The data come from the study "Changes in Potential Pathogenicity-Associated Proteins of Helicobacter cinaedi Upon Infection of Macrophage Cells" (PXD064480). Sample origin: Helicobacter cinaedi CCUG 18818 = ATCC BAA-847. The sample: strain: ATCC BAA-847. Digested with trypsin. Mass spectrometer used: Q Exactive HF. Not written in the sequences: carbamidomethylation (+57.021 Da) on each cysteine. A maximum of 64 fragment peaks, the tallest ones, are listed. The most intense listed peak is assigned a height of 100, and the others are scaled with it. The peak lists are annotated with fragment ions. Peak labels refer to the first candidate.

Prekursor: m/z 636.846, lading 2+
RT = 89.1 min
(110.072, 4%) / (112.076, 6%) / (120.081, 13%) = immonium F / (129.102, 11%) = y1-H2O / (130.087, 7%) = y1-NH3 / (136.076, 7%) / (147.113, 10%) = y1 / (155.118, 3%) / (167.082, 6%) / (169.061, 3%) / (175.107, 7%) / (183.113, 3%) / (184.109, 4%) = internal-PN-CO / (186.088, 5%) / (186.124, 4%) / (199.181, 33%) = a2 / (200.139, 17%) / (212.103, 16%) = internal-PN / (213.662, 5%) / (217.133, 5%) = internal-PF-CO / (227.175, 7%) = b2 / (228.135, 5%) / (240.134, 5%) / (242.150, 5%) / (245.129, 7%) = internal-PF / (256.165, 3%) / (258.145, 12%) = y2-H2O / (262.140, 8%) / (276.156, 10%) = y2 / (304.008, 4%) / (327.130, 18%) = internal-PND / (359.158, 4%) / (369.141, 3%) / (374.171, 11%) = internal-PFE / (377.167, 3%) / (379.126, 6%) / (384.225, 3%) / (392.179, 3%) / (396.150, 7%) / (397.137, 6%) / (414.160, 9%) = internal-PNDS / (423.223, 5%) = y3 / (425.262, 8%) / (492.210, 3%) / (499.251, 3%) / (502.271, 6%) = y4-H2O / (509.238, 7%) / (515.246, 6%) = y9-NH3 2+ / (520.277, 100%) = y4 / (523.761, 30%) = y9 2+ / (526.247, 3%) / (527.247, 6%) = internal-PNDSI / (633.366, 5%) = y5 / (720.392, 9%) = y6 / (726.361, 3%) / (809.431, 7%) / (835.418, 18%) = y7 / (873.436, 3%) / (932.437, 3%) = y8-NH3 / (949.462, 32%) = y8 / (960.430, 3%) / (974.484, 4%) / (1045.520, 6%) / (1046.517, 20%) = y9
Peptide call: LLPNDSIPFEK
ID confidence: 99%
Molecular formula: C59H93N13O18 | Calculated mass: 1271.6762 Da | Backbone bonds with an ion: 9 of 10 | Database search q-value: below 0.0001 | Protein: Methyltransferase domain protein (HCBAA847_0760, A0AAI8MLX9) | Taxon: Helicobacter cinaedi | Residues whose order the peaks leave open: none